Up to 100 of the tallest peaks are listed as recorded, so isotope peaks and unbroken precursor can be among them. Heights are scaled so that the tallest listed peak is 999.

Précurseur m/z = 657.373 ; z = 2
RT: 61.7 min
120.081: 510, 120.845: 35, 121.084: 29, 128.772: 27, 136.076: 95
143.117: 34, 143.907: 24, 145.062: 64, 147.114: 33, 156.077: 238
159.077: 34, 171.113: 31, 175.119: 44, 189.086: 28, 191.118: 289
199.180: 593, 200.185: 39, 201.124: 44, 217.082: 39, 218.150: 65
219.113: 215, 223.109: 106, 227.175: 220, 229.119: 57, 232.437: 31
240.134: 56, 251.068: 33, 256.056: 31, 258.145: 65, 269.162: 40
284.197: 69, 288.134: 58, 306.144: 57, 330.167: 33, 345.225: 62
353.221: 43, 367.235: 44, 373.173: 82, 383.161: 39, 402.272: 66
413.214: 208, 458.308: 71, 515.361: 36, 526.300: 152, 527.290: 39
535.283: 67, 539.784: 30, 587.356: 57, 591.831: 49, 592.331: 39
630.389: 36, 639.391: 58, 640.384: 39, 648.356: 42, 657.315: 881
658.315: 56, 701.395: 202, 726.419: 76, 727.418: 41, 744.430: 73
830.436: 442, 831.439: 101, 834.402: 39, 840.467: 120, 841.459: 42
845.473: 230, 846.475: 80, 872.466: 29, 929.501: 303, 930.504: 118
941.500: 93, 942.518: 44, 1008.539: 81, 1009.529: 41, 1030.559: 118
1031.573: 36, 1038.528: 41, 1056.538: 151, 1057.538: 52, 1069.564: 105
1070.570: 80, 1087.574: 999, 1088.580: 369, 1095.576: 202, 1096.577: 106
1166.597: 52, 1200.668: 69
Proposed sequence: LLGTVENELGIR
ID confidence: 0.99
Mods: none
Molecular formula: C57H100N16O19
Theoretical neutral mass: 1312.7351 Da
Intensity explained: 47%
Bond coverage: 10 of 11
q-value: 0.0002
Protein: Formate dehydrogenase (AO090010000579, Q2TWF6)
Residues: 51-62
Protein's organism: Aspergillus oryzae
Peak annotations:
  175.119 y1 +R
  345.225 y3 +GI
  458.308 y4 +L
  587.356 y5 +E
  701.395 y6 +N
  830.436 y7 +E
  929.501 y8 +V
  1030.559 y9 +T
  1087.574 y10 +G
  1200.668 y11 +L
  227.175 b2 +LL
  284.197 b3 +G
  1069.564 y10-H2O
  535.283 y10-H2O++
  591.831 y11-H2O++
  367.235 b4-H2O
  1008.539 b10-H2O
  1009.529 b10-NH3
  199.180 a2
  143.117 int(LG-CO)
  159.077 int(GT)
  171.113 int(LG)
  201.124 int(TV)
  229.119 int(VE)
  240.134 int(GTV-H2O)
  258.145 int(GTV)
  330.167 int(TVE)
  200.185 a2 13C
  592.331 y11-H2O++ 13C
  831.439 y7 13C
  930.504 y8 13C
  1070.570 y10-H2O 13C
  1088.580 y10 13C
Probable co-eluting peptide: FASYTNDIALAK, charge 2, m/z 657.34; its peaks: y1 147.114, y2 218.150, b2 219.113, b3 306.144, y4 402.272, y7 744.430, y8 845.473, y10 1095.576

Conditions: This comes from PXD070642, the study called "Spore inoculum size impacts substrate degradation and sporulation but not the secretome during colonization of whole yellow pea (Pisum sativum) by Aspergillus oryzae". Species listed for the study: Lathyrus oleraceus and Aspergillus oryzae RIB40. Conditions of this sample: material: aqueous extract of colonized pea; time: 7 days; medium: whole yellow pea (solid-state fermentation). Digestion of the proteins employed trypsin. Acquired on Orbitrap Exploris 480.